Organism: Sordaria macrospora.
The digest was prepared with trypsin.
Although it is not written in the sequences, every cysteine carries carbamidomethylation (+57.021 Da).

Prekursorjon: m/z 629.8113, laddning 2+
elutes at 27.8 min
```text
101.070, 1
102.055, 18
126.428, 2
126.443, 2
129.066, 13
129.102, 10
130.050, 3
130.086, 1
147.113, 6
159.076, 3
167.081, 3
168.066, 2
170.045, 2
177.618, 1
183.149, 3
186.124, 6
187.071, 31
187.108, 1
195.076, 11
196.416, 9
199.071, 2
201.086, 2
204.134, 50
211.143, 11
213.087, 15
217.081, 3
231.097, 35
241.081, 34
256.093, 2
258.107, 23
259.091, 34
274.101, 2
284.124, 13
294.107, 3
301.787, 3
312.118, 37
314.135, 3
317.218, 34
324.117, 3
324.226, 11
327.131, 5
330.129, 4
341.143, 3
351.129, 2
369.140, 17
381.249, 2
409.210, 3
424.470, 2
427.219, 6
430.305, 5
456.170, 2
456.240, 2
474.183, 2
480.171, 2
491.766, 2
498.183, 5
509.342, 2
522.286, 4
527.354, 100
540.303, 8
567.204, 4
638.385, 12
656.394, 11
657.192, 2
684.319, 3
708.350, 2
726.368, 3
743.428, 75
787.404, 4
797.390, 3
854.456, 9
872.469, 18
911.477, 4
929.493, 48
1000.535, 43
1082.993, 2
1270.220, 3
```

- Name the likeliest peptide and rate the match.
  * EEAGESEPLLGK: 99%

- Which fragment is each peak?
  int. AG-CO at 101.07, a1 at 102.06, int. AG at 129.07, y1-H2O at 129.10, y1-NH3 at 130.09, y1 at 147.11, int. GE-CO at 159.08, int. PL-CO at 183.15, y2-H2O at 186.12, int. GE at 187.07, y2-NH3 at 187.11, int. ES-H2O at 199.07, int. EA at 201.09, y2 at 204.13, int. PL at 211.14, int. ES at 217.08, a2 at 231.10, b2-H2O at 241.08, int. GES-H2O at 256.09, int. EAG at 258.11, b2 at 259.09, int. GES at 274.10, b3-H2O at 312.12, int. SEP at 314.14, y3 at 317.22, int. PLL at 324.23, b3 at 330.13, b4-H2O at 369.14, int. PLLG at 381.25, int. SEPL at 427.22, y4 at 430.31, y9-H2O 2+ at 456.24, y10-H2O 2+ at 491.77, b5-H2O at 498.18, y5 at 527.35, y6-H2O at 638.39, y6 at 656.39, y7 at 743.43, y8-H2O at 854.46, y8 at 872.47, y9-H2O at 911.48, y9 at 929.49, y10 at 1000.54

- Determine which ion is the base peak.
  mz=527.354; ion=y5; description=the last 5 residues (PLLGK), charge 1+

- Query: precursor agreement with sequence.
  The error is -0.6 ppm relative to the theoretical m/z of 629.8117.